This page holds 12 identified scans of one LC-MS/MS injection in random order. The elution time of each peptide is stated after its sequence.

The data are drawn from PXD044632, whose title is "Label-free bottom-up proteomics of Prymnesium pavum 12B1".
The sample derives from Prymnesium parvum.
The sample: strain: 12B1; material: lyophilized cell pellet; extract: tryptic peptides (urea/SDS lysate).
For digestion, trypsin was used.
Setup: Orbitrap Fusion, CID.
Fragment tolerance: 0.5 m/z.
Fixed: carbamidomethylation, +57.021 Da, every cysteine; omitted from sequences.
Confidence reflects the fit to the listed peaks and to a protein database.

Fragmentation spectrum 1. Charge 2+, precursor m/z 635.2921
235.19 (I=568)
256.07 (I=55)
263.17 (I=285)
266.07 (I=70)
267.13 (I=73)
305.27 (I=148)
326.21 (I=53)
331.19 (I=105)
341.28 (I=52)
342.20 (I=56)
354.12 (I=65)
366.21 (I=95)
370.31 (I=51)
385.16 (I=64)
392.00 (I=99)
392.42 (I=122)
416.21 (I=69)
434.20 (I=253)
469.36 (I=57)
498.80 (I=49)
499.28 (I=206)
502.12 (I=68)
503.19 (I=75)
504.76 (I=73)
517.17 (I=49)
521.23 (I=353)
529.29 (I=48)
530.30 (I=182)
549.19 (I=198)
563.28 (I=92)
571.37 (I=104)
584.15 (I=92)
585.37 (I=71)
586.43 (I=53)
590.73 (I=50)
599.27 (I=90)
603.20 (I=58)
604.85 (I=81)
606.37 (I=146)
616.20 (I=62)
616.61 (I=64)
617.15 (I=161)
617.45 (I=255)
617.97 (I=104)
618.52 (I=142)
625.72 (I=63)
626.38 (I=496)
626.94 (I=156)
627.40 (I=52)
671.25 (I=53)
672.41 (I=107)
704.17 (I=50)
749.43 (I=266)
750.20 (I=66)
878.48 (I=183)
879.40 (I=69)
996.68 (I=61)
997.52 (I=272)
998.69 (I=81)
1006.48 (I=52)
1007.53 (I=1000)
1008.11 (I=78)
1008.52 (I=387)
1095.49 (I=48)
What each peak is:
mz,ion
305.27,y3 +SAK
434.20,y4 +E
549.19,y5 +D
749.43,y7 +IS
878.48,y8 +E
1007.53,y9 +E
263.17,b2 +YV
392.42,b3 +E
521.23,b4 +E
416.21,y4-H2O
366.21,y7-H2O^2+
503.19,b4-H2O
235.19,a2
606.37,a5
1095.49,a10
626.38,p-H2O^2+
879.40,y8 M+1
Top hit: YVEEISDESAK
Match confidence: 99%
Other candidates: n/a
RT: 39.6 min

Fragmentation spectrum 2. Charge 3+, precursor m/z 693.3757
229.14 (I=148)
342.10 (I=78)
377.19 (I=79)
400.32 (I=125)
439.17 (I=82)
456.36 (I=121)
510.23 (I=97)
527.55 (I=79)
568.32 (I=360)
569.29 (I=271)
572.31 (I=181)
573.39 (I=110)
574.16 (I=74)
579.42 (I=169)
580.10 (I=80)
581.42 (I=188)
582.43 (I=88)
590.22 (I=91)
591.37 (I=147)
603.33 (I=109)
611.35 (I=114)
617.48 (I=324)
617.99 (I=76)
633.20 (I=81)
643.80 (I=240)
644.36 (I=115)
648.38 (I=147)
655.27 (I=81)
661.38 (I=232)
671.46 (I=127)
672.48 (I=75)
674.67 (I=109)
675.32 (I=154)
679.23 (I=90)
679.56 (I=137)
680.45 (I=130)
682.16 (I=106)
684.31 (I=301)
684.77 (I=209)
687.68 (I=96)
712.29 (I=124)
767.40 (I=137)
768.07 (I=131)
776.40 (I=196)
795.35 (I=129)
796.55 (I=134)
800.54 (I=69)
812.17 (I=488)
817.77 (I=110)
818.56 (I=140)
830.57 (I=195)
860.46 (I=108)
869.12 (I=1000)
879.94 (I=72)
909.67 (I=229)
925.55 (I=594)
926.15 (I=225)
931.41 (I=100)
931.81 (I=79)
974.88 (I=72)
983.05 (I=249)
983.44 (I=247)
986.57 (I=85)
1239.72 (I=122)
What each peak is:
mz,ion
377.19,y3 +TEK
603.33,y5 +LL
830.57,y8 +GVA
931.41,y9 +T
591.37,y11^2+ +HL
648.38,y12^2+ +N
712.29,y13^2+ +Q
776.40,y14^2+ +Q
812.17,y15^2+ +A
869.12,y16^2+ +N
925.55,y17^2+ +I
617.48,y17^3+
983.05,y18^2+ +D
229.14,b2 +ID
342.10,b3 +I
456.36,b4 +N
655.27,b6 +AQ
795.35,b15^2+
439.17,b4-NH3
510.23,b5-NH3
644.36,b12-H2O^2+
687.68,p-H2O^3+
Top hit: IDINAQQNHLTGVALLTEK
Match confidence: 99%
Other candidates: n/a
RT: 84.6 min

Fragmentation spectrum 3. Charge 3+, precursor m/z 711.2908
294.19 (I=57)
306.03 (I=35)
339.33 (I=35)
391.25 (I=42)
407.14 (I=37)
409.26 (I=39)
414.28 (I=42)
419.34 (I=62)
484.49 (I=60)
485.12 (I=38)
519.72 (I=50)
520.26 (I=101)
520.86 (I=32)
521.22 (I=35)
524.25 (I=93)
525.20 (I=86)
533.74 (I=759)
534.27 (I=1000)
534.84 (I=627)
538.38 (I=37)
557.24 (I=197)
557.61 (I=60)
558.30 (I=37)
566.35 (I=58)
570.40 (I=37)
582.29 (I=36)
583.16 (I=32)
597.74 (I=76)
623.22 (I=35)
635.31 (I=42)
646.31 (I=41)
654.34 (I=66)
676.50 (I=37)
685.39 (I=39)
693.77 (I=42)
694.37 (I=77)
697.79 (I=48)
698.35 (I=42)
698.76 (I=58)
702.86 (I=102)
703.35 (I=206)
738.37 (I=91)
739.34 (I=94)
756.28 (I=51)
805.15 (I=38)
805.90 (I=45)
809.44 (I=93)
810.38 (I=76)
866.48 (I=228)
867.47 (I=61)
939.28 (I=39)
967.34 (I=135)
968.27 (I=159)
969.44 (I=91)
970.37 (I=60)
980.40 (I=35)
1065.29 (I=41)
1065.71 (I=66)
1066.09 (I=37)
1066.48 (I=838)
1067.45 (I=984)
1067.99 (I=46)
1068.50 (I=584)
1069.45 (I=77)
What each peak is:
mz,ion
409.26,y3 +AYR
524.25,y4 +D
738.37,y6 +DV
809.44,y7 +A
969.44,y8 +C
635.31,b5
967.34,b8 +GCD
582.29,b10^2+ +VP
697.79,b12^2+ +CA
533.74,y9^2+ or b9^2+
1066.48,y9 or b9
Top hit: KFDDEGCDVPCADVDAYR
Match confidence: 99%
Other candidates: n/a
RT: 68.8 min

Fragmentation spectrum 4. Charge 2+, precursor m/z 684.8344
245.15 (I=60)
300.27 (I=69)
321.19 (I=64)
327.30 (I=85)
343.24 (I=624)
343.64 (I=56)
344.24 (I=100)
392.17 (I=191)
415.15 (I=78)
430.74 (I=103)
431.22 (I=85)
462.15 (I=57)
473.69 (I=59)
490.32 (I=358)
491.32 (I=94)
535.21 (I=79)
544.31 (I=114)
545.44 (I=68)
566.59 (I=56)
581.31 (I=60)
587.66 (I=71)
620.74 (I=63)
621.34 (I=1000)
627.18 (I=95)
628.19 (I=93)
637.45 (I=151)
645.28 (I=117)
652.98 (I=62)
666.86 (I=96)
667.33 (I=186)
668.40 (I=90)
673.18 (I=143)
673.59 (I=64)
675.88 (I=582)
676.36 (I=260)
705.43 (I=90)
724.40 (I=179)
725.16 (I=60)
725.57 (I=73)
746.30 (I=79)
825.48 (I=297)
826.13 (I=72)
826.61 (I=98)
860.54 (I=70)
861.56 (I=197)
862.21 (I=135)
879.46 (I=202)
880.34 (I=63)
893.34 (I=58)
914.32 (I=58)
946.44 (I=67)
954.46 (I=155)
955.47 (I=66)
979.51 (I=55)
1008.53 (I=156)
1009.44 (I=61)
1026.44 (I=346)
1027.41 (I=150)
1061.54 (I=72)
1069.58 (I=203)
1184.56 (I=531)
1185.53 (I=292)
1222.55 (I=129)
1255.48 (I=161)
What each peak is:
mz,ion
343.24,y3 +PVK
490.32,y4 +F
637.45,y5 +F
724.40,y6 +S
825.48,y7 +T
954.46,y8 +E
1069.58,y9 +D
535.21,y9^2+
1184.56,y10 +D
1255.48,y11 +A
300.27,b3 +IAD
415.15,b4 +D
544.31,b5 +E
645.28,b6 +T
879.46,b8 +SF
1026.44,b9 +F
1222.55,b11 +PV
627.18,b6-H2O
1008.53,b9-H2O
675.88,p-H2O^2+
491.32,y4 M+1
880.34,b8 M+1
955.47,y8 M+1
1027.41,b9 M+1
1185.53,y10 M+1
Top hit: IADDETSFFPVK
Match confidence: 99%
Other candidates: n/a
RT: 85.4 min

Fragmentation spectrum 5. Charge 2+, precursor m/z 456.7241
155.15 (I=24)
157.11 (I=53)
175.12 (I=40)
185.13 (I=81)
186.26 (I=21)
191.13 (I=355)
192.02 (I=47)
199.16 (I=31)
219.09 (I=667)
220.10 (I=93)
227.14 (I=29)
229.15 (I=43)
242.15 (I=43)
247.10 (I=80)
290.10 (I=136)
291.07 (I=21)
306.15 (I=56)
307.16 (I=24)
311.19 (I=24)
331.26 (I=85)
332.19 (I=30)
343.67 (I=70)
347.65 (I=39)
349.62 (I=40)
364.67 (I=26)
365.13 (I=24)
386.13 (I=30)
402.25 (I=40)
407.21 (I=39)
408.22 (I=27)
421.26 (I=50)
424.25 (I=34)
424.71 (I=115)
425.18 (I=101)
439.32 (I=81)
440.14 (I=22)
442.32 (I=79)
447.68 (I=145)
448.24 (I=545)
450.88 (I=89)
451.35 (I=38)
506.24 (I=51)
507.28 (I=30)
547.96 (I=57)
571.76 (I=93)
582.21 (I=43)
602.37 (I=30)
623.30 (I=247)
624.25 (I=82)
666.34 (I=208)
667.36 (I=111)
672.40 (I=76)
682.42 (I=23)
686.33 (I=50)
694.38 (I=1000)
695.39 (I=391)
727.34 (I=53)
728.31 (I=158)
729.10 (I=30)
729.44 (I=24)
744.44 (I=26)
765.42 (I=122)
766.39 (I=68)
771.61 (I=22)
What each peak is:
mz,ion
331.26,y3 +PSK
623.30,y5 +YE
694.38,y6 +A
765.42,y7 +A
219.09,b2 +FA
290.10,b3 +A
582.21,b5 +YE
766.39,b7 +PS
442.32,y4-H2O
191.13,a2
447.68,p-H2O^2+
624.25,y5 M+1
695.39,y6 M+1
Top hit: FAAYEPSK
Match confidence: 99%
Other candidates: n/a
RT: 35.8 min

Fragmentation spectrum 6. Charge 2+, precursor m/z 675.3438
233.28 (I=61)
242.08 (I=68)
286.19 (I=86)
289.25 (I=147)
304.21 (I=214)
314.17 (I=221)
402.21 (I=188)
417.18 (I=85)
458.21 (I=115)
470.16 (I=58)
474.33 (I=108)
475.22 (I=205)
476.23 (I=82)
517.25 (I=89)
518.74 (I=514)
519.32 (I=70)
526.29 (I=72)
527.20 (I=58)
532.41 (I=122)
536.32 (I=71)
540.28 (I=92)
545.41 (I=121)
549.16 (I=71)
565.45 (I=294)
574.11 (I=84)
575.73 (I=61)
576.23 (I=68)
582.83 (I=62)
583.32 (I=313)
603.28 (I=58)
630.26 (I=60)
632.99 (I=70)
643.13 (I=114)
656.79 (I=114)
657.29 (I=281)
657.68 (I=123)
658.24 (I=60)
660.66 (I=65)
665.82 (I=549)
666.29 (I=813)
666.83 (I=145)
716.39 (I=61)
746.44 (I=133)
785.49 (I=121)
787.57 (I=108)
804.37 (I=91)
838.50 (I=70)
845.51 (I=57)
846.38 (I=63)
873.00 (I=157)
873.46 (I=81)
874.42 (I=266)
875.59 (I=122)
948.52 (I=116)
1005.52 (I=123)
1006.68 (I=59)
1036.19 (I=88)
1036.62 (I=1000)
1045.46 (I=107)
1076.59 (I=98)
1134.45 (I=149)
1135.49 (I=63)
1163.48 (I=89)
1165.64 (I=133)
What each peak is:
mz,ion
289.25,y2 +NR
402.21,y3 +I
565.45,y4 +Y
838.50,y6 +CL
1036.62,y8 +PT
518.74,y8^2+
1165.64,y9 +E
583.32,y9^2+
314.17,b3 +LAE
785.49,b7
948.52,b8 +Y
286.19,a3
666.29,p-H2O^2+
Top hit: LAEPTCLYINR
Match confidence: 99%
Other candidates: n/a
RT: 71.5 min

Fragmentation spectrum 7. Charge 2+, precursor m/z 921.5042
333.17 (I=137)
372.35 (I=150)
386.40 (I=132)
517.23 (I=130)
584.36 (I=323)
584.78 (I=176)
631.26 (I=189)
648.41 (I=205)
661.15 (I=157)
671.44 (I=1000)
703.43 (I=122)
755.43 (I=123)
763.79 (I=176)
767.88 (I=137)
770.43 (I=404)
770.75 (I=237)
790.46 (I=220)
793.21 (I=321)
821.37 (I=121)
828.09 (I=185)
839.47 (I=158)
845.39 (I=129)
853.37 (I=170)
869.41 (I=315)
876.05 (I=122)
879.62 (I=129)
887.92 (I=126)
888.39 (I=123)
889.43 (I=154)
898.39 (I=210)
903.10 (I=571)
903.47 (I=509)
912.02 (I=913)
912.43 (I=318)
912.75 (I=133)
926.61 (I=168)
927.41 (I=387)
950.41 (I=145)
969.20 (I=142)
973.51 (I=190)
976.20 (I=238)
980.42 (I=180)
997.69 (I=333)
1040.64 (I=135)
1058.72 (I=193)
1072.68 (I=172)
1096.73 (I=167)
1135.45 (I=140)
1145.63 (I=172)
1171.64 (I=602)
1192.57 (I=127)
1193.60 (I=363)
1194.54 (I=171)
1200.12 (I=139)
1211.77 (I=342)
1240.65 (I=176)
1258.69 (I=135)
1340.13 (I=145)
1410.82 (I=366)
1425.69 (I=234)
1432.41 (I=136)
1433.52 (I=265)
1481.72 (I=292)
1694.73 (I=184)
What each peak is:
mz,ion
584.36,y5
671.44,y6 +S
770.43,y7 +V
869.41,y8 +V
997.69,y9 +Q
1096.73,y10 +V
1211.77,y11 +D
1410.82,y13 +AQ
1481.72,y14 +A
631.26,b7
845.39,b9 +DV
973.51,b10 +Q
1072.68,b11 +V
1171.64,b12 +V
1258.69,b13 +S
1240.65,b13-H2O
333.17,a4
912.02,p-H2O^2+
Top hit: FGGVAAQDVQVVSPNLIK
Match confidence: 99%
Other candidates: n/a
RT: 90.8 min

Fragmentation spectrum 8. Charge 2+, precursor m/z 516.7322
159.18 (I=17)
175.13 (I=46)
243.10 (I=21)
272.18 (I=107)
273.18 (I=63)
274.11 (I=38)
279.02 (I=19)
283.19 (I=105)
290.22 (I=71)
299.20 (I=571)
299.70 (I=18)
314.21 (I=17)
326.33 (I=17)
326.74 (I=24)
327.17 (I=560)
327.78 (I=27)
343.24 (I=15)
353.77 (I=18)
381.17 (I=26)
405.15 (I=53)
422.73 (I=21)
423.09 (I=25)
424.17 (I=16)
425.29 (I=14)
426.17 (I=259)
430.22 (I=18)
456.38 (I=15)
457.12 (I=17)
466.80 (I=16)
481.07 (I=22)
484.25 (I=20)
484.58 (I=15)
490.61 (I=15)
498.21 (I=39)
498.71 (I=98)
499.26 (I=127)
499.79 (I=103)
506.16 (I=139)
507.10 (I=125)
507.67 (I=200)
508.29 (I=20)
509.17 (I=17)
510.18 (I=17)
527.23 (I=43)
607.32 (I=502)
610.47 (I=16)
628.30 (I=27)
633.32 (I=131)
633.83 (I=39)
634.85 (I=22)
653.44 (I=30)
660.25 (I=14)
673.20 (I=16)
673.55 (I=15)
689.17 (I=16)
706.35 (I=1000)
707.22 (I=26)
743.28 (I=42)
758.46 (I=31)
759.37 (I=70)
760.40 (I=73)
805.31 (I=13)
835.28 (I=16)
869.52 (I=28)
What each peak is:
mz,ion
175.13,y1 +R
290.22,y2 +D
405.15,y3 +D
506.16,y4 +T
607.32,y5 +T
706.35,y6 +V
869.52,y7 +Y
327.17,b2 +YY
426.17,b3 +V
527.23,b4 +T
628.30,b5 +T
743.28,b6 +D
272.18,y2-H2O
299.20,a2
499.26,a4
507.67,p-H2O^2+
707.22,y6 M+1
Top hit: YYVTTDDR
Match confidence: 99%
Other candidates: n/a
RT: 33.5 min

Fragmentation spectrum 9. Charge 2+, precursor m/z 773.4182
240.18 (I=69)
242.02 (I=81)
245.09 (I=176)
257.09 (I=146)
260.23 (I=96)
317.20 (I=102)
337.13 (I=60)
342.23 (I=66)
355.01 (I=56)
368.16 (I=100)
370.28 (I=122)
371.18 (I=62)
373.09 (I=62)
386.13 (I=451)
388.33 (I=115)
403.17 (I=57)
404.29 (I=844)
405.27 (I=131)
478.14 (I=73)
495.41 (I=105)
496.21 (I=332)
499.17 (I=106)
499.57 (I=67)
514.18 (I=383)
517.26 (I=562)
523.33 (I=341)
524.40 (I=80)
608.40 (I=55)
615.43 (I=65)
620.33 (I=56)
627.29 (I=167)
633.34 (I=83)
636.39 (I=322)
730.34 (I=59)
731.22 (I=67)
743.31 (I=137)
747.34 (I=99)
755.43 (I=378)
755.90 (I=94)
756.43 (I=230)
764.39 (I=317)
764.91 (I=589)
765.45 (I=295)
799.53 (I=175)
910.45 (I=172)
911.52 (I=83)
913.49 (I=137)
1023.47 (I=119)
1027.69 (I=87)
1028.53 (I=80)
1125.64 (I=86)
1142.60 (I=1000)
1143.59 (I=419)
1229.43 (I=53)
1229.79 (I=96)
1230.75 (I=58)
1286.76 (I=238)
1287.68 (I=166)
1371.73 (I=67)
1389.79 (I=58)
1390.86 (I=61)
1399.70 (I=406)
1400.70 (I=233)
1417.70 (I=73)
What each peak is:
mz,ion
260.23,y2 +IK
317.20,y3 +G
404.29,y4 +S
633.34,y6 +ND
747.34,y7 +N
910.45,y8 +Y
1023.47,y9 +I
1389.79,y13
523.33,b5
636.39,b6 +I
799.53,b7 +Y
913.49,b8 +N
1027.69,b9 +N
1142.60,b10 +D
1286.76,b12 +SG
1399.70,b13 +I
730.34,y7-NH3
1125.64,b10-NH3
495.41,a5
608.40,a6
764.91,p-H2O^2+
405.27,y4 M+1
524.40,b5 M+1
911.52,y8 M+1
1143.59,b10 M+1
1287.68,b12 M+1
1390.86,y13 M+1
1400.70,b13 M+1
Top hit: RGPLVIYNNDSGIK
Match confidence: 99%
Other candidates: n/a
RT: 56.0 min

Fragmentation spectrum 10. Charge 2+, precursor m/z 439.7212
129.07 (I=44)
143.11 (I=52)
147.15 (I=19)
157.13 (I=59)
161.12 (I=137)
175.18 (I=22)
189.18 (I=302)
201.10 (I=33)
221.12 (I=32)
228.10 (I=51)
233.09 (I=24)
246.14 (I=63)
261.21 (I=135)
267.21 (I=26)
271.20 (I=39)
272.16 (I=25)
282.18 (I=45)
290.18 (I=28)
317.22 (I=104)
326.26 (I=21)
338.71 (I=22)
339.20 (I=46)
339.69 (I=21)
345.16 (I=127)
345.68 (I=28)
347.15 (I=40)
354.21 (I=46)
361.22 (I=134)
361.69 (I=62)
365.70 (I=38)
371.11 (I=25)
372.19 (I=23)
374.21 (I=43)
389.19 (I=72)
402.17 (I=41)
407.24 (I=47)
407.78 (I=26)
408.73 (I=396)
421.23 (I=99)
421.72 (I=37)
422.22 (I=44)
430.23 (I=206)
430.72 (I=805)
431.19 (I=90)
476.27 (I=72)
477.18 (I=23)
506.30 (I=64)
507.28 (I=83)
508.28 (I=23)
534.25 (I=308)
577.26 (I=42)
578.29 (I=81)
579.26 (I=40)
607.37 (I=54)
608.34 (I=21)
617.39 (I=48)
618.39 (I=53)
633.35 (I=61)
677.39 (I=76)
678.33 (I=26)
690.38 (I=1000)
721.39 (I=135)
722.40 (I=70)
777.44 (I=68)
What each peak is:
mz,ion
147.15,y1 +K
261.21,y3 +GG
374.21,y4 +I
534.25,y5 +C
633.35,y6 +V
690.38,y7 +G
777.44,y8 +S
189.18,b2 +TS
246.14,b3 +G
345.16,b4 +V
618.39,b6 +CI
228.10,b3-H2O
161.12,a2
317.22,y6^2+ or a4
430.72,p-H2O^2+
Top hit: TSGVCIGGK
Match confidence: 99%
Other candidates: n/a
RT: 20.5 min

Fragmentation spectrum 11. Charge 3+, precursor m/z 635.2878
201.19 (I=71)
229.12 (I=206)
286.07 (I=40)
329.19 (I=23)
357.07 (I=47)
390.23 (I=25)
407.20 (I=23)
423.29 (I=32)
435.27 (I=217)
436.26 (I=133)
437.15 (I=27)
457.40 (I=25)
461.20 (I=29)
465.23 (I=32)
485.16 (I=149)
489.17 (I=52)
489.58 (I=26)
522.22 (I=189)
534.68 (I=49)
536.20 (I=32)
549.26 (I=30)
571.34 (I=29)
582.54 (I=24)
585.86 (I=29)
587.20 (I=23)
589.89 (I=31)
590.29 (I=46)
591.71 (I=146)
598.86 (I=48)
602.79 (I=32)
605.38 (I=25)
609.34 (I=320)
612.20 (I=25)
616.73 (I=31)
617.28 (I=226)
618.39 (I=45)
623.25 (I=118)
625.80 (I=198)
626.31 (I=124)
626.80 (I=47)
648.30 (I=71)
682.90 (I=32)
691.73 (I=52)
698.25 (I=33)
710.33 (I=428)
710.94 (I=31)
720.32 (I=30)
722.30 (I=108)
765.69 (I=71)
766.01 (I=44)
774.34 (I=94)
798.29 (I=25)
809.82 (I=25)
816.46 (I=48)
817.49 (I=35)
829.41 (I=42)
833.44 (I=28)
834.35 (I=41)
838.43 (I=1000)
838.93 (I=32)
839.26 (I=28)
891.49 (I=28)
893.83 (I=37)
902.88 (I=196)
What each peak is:
mz,ion
465.23,y4
522.22,y5 +G
609.34,y6 +S
722.30,y7 +L
710.33,y13^2+
774.34,y14^2+ +Q
809.82,y15^2+ +A
838.43,y16^2+ +G
902.88,y17^2+ +E
229.12,b2 +VE
286.07,b3 +G
357.07,b4 +A
485.16,b5 +Q
891.49,b9
591.71,b11^2+ +YQ
648.30,b12^2+ +L
720.32,b14^2+ +SG
201.19,a2
Top hit: VEGAQPGHDYQLSGSACK
Match confidence: 99%
Other candidates: n/a
RT: 37.0 min

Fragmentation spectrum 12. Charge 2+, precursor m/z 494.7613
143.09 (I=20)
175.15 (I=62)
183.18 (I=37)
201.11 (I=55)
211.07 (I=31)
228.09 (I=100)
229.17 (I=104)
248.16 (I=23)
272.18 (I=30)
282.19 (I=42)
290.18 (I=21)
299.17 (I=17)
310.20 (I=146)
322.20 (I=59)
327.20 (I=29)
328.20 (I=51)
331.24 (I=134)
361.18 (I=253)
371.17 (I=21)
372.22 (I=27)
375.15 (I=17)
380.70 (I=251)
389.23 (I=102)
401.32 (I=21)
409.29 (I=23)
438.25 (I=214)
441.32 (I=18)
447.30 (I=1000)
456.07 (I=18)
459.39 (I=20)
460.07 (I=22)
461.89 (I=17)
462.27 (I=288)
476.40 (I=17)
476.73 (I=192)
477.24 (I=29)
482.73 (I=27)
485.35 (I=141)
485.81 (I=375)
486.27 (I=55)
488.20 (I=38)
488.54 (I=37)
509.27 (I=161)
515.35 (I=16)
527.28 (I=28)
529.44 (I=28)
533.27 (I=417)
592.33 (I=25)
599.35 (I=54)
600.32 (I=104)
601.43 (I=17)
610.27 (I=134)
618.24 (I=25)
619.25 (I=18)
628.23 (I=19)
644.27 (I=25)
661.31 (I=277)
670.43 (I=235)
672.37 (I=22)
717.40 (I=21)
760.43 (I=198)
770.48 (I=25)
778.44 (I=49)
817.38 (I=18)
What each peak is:
mz,ion
175.15,y1 +R
361.18,y2 +W
462.27,y3 +T
533.27,y4 +A
661.31,y5 +Q
331.24,y5^2+
760.43,y6 +V
380.70,y6^2+
229.17,b2 +EV
328.20,b3 +V
527.28,b5 +QA
644.27,y5-NH3
211.07,b2-H2O
310.20,b3-H2O
438.25,b4-H2O
509.27,b5-H2O
610.27,b6-H2O
201.11,a2
600.32,a6
485.81,p-H2O^2+
Top hit: EVVQATWR
Match confidence: 99%
Other candidates: n/a
RT: 48.2 min